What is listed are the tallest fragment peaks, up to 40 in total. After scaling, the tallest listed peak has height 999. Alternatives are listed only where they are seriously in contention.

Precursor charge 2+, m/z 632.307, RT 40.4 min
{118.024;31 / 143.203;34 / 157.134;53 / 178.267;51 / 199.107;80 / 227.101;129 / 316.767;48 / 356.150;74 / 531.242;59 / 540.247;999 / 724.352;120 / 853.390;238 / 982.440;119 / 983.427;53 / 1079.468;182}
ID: LAPEESSSSTQK
Match confidence: fairly confident, 90%
Runners-up: n/a
Elemental formula: C51H86N14O23
Calculated mass: 1262.5990 Da
Intensity explained: 87%
Cleavages seen: 4 of 11
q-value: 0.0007
Measured neutral mass: 1262.599 Da
Order not shown by the fragments: L1-A2, S6-K12
Identified fragments: {"y10(2+)": 540.247, "y8": 853.390, "y10": 1079.468, "internal PE": 227.101, "y7": 724.352, "y9": 982.440, "internal PE-CO": 199.107, "y10-H2O(2+)": 531.242, "a2": 157.134}

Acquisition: The digestion used trypsin. Spectra were acquired by HCD fragmentation.